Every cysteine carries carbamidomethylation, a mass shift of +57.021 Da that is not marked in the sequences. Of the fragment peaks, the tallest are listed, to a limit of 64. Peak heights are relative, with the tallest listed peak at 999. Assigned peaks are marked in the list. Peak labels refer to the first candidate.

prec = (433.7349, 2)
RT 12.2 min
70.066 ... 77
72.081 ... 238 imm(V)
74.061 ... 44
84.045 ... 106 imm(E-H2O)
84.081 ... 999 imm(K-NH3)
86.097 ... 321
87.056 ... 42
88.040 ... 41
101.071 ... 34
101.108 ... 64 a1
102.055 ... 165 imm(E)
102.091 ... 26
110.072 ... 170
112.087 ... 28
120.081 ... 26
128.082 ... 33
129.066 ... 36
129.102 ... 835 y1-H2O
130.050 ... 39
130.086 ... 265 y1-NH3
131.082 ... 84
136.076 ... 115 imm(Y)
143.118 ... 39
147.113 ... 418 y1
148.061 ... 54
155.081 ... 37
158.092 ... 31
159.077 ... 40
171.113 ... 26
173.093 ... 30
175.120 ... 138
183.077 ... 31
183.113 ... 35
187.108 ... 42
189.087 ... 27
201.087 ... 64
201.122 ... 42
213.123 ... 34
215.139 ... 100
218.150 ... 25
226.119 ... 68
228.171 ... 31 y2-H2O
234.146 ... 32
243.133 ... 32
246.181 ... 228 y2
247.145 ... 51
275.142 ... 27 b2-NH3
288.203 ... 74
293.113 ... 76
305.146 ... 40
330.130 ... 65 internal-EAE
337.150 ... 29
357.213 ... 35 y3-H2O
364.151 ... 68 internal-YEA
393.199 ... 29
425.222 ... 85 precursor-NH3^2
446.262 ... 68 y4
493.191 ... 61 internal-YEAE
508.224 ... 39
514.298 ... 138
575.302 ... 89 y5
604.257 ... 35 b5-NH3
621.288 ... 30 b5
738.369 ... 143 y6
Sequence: KYEAEVK - 99%
Mods: none | Formula: C39H63N9O13 | Calculated monoisotopic mass: 865.4545 Da | Explained intensity: 63% | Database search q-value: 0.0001 | Protein: Asparagine--tRNA ligase, cytoplasmic (nars-1, Q19722) | Taxon: Caenorhabditis elegans | Neutral mass: 865.455 Da

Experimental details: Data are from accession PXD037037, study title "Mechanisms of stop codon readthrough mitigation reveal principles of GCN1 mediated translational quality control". Species in the dataset: Caenorhabditis elegans and Homo sapiens. The proteins were cleaved with trypsin. Note that the data were acquired on Q Exactive HF with HCD fragmentation.